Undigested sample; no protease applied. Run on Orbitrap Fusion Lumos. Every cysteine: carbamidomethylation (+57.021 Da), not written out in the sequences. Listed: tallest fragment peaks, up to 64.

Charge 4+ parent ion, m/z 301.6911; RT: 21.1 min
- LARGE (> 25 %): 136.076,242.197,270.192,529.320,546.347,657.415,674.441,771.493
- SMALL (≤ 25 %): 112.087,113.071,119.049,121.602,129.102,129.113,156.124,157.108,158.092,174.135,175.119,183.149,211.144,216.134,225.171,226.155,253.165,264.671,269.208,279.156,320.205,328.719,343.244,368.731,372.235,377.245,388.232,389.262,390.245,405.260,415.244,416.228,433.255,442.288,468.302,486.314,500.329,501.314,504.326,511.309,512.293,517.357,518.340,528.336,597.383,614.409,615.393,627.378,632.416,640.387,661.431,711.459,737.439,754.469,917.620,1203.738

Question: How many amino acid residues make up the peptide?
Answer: It contains 9 residues.

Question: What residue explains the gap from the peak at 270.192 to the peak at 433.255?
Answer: The peaks are 163.063 apart, matching tyrosine (Y) with residue mass 163.063.

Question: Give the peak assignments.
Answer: [(175.119, "y1"), (546.347, "y4"), (674.441, "y5"), (771.493, "y6"), (270.192, "b2"), (433.255, "b3"), (157.108, "y1-H2O"), (158.092, "y1-NH3"), (442.288, "y3-NH3"), (528.336, "y4-H2O"), (529.320, "y4-NH3"), (264.671, "y4-H2O^2+"), (657.415, "y5-NH3"), (328.719, "y5-H2O^2+"), (754.469, "y6-NH3"), (377.245, "y6-H2O^2+"), (253.165, "b2-NH3"), (415.244, "b3-H2O"), (416.228, "b3-NH3"), (512.293, "b4-H2O"), (640.387, "b5-H2O"), (129.113, "a1"), (242.197, "a2"), (405.260, "a3"), (1203.738, "precursor"), (216.134, "int KS"), (226.155, "int PK"), (372.235, "int SKR"), (500.329, "int KSKR"), (597.383, "int PKSKR"), (112.087, "imm(R-NH3)"), (136.076, "imm(Y)")]

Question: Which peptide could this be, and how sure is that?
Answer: RLYPKSKRR (confidence 99%)

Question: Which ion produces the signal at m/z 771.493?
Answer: Peak m/z 771.493 -> y6: the last 6 residues (PKSKRR), charge 1+.